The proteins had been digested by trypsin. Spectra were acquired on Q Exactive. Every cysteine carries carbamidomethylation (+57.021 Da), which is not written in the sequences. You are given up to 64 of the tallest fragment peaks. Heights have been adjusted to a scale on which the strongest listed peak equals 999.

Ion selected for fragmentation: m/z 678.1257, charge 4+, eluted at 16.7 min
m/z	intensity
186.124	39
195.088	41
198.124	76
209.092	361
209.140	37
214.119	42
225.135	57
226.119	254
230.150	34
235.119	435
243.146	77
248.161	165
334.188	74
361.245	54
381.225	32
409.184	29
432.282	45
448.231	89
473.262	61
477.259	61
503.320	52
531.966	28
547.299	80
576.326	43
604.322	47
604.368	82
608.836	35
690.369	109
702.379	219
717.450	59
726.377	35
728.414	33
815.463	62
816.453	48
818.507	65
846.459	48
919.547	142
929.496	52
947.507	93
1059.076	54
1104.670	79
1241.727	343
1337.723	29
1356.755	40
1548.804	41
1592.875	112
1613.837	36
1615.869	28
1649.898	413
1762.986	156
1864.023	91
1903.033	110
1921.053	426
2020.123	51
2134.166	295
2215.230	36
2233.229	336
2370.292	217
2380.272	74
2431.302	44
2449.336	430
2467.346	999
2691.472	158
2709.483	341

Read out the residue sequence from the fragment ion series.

The precursor's neutral mass is 2708.474 Da, given m/z 678.1257 and charge 4+.

Reading the y ions from the C-terminus, with water plus a proton (19.018) as the start:
y2 248.161: +229.143 = a gap consistent with K + T
y3 361.245: +113.084 = L/I
y4 432.282: +71.037 = A
y5 503.320: +71.038 = A
y6 604.368: +101.048 = T
y7 717.450: +113.082 = L/I
y8 818.507: +101.057 = T
y9 919.547: +101.040 = T
y11 1104.670: +185.123 = a gap consistent with G + K
y12 1241.727: +137.057 = H
y13 1356.755: +115.028 = D
y15 1592.875: +236.120 = a gap consistent with H + V
y16 1649.898: +57.023 = G
y17 1762.986: +113.088 = L/I
y18 1864.023: +101.037 = T
y19 1921.053: +57.030 = G
y20 2020.123: +99.070 = V
y21 2134.166: +114.043 = N
y22 2233.229: +99.063 = V
y23 2370.292: +137.063 = H
y24 2467.346: +97.054 = P
Mass difference, last y ion to MH+: 242.13 = a gap consistent with E + L/I, or K + N

b-ion series, N-terminus onward, starting at 1.007 (a proton):
b2 243.146: +242.139 = a gap consistent with E + L/I, or K + N
b4 477.259: +234.113 = a gap consistent with A + Y, or F + S, or H + P
b5 576.326: +99.067 = V
b6 690.369: +114.043 = N
b(n) 846.459: +156.090 = a gap consistent with R, or G + V
b(n) 947.507: +101.048 = T

From these steps alone: <gap 242.139>PHVNVGTLG<gap 236.120>DH<gap 185.123>TTLTAAL<gap 229.143>. Each L may be isoleucine.

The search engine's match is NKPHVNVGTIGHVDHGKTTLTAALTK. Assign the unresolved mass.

NK accounts for the 242.139 gap (calc. 242.138).
HV accounts for the 236.120 gap (calc. 236.127).
GK accounts for the 185.123 gap (calc. 185.116).
TK accounts for the 229.143 gap (calc. 229.143).
The whole peptide comes to 2708.472 Da, against 2708.474 measured.

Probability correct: 99%
Ion assignments: 248.16 (y2); 361.25 (y3); 432.28 (y4); 503.32 (y5); 604.37 (y6); 717.45 (y7); 818.51 (y8); 919.55 (y9); 1104.67 (y11); 1241.73 (y12); 1356.76 (y13); 728.41 (y14^2+); 1592.88 (y15); 1649.90 (y16); 1762.99 (y17); 1864.02 (y18); 1921.05 (y19); 2020.12 (y20); 2134.17 (y21); 2233.23 (y22); 2370.29 (y23); 2467.35 (y24); 243.15 (b2); 477.26 (b4); 576.33 (b5); 690.37 (b6); 846.46 (b8); 947.51 (b9); 230.15 (y2-18); 816.45 (y16-18^2+); 1903.03 (y19-18); 1059.08 (y21-17^2+); 2215.23 (y22-18); 2449.34 (y24-18); 225.14 (b2-18); 226.12 (b2-17); 929.50 (b9-18); 726.38 (b14-17^2+); 2709.48 (precursor); 186.12 (int GK); 195.09 (int GH); 214.12 (int VN); 235.12 (int PH); 334.19 (int PHV); 409.18 (int GHVD); 448.23 (int PHVN); 547.30 (int PHVNV); 604.32 (int PHVNVG)